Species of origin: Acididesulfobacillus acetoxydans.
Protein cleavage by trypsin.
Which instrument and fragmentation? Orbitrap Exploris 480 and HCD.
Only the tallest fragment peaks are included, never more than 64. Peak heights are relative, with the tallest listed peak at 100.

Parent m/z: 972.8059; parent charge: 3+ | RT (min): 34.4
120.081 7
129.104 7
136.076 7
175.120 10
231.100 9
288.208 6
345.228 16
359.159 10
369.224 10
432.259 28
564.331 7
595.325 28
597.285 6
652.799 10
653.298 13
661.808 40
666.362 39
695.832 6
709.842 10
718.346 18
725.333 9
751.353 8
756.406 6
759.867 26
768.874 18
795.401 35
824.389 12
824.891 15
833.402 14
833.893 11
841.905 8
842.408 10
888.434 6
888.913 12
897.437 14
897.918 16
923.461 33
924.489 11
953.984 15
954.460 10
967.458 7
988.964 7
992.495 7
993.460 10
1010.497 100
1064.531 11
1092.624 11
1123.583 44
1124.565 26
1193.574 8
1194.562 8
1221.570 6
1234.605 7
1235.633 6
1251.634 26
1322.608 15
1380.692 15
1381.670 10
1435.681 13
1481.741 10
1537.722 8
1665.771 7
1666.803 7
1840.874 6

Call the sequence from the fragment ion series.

With a charge of 3+, the precursor at m/z 972.8059 amounts to 2915.396 Da as a neutral molecule.

Start at 19.018 (water plus a proton) and follow the y series from the C-terminus:
y1 175.120: +156.102 = R
y2 288.208: +113.088 = L/I
y3 345.228: +57.020 = G
y4 432.259: +87.031 = S
y5 595.325: +163.066 = Y
y6 666.362: +71.037 = A
y7 795.401: +129.039 = E
y8 923.461: +128.060 = Q
y9 1010.497: +87.036 = S
y10 1123.583: +113.086 = L/I
y11 1251.634: +128.051 = Q
y12 1380.692: +129.058 = E
y13 1481.741: +101.049 = T
Remainder from the last y ion to MH+: 1434.66 = residues left unassigned

b series, N-terminal end first, starting from the mass of a proton (1.007):
b ion 725.333: +724.326 = residues left unassigned
b ion 1064.531: +339.198 = residues left unassigned
b ion 1193.574: +129.043 = E
b ion 1322.608: +129.034 = E
b ion 1435.681: +113.073 = L/I
b ion 1665.771: +230.090 = perhaps E + T, or M + V (order unknown)

Reading, N- to C-terminus: (724.326 Da)(339.198 Da)EELTEQLSQEAYSGLR (unresolved stretches are given as masses). Read L as L or I.

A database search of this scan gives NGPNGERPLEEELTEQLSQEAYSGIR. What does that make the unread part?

NGPNGER accounts for the 724.326 gap (calc. 724.325).
PLE accounts for the 339.198 gap (calc. 339.179).
Total: 2915.390 Da calculated, 2915.396 Da from the precursor.

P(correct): 0.99
Peak assignments:
m/z 136.076: Y immonium
m/z 175.120: y1
m/z 231.100: TE internal
m/z 288.208: y2
m/z 345.228: y3
m/z 359.159: TEQ internal
m/z 432.259: y4
m/z 595.325: y5
m/z 597.285: b11++
m/z 652.799: b12-H2O++
m/z 653.298: b12-NH3++
m/z 661.808: b12++
m/z 666.362: y6
m/z 709.842: b13-NH3++
m/z 718.346: b13++
m/z 725.333: b7
m/z 759.867: b14-H2O++
m/z 768.874: b14++
m/z 795.401: y7
m/z 824.389: b15-H2O++
m/z 824.891: b15-NH3++
m/z 833.402: b15++
m/z 888.434: b16-H2O++
m/z 888.913: b16-NH3++
m/z 897.437: b16++
m/z 923.461: y8
m/z 953.984: b17++
m/z 988.964: b18-NH3++
m/z 992.495: y9-H2O
m/z 993.460: y9-NH3
m/z 1010.497: y9
m/z 1064.531: b10
m/z 1123.583: y10
m/z 1193.574: b11
m/z 1234.605: y11-NH3
m/z 1251.634: y11
m/z 1322.608: b12
m/z 1380.692: y12
m/z 1435.681: b13
m/z 1481.741: y13
m/z 1665.771: b15